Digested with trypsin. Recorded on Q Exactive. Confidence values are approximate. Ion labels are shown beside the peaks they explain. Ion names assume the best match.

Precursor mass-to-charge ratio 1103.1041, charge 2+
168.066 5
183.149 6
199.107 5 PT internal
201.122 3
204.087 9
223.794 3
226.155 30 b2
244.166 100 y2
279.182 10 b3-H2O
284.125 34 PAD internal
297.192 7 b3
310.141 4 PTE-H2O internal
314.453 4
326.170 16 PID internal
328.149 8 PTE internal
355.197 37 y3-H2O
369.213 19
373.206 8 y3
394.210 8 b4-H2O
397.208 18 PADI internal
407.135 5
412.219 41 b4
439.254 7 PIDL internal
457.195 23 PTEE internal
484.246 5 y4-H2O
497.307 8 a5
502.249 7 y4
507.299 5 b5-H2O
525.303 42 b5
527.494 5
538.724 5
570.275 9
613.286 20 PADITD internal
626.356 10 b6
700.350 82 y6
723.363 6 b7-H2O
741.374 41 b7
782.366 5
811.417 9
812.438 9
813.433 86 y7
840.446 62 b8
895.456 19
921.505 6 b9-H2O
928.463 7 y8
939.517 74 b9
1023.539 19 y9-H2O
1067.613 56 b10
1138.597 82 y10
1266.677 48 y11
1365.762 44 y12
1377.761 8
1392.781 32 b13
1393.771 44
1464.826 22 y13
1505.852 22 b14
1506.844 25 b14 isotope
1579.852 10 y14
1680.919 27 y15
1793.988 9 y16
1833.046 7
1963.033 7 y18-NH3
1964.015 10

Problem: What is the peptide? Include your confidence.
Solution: KPADITDVVKPIDLPTEEPK (confidence 0.99)

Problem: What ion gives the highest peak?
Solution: mz=244.166; ion=y2; description=the last 2 residues (PK), charge 1+

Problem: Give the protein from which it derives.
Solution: Kallikrein 1-related peptidase b5 (Klk1b5, P15945), residues 128 to 147 (shared; other genes: 2).